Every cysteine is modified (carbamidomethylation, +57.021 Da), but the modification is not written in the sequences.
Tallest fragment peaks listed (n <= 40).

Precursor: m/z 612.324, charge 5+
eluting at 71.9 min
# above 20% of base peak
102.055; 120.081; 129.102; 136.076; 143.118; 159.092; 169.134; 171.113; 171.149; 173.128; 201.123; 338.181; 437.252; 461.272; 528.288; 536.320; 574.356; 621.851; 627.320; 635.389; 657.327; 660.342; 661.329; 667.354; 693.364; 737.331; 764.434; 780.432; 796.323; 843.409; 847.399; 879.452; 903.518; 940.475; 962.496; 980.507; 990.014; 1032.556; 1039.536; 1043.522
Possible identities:
1. ISHVVVEDTVVSDKCFPLEDTLLGKEK 99%
Modified residues: only the fixed ones | Formula: C135H221N33O45S | Calculated mass: 3056.5740 Da | Protein: Wings apart-like protein homolog (WAPL, Q7Z5K2) | Observed mass: 3056.584 Da | Order taken from the database: I1-S2, S12-F16, P17-L18, D20-L22, G24-K27
Peak labels: 102.06 is imm(E), 120.08 is imm(F), 129.10 is y1-18, 143.12 is internal LG-28, 171.11 is internal LG, 173.13 is a2, 201.12 is b2, 338.18 is b3, 437.25 is b4, 461.27 is y4, 536.32 is b5, 574.36 is y5, 621.85 is y11^2+, 627.32 is y16^3+, 635.39 is b6, 660.34 is y17^3+, 693.36 is y18^3+, 764.43 is b7, 879.45 is b8, 903.52 is y8, 940.48 is y16^2+, 962.50 is b9-18, 980.51 is b9, 990.01 is y17^2+, 1032.56 is y9, 1039.54 is y18^2+

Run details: The sample was prepared from Homo sapiens. Sample details: extract: whole proteome; method: triplex SILAC (light/medium/heavy), basic reversed-phase fractionation, Q Exactive; silac mix: light DMSO, medium lenalidomide 1 uM, heavy lenalidomide 10 uM; fraction: 09. Enzyme used for proteolysis: trypsin. Fragmentation = HCD.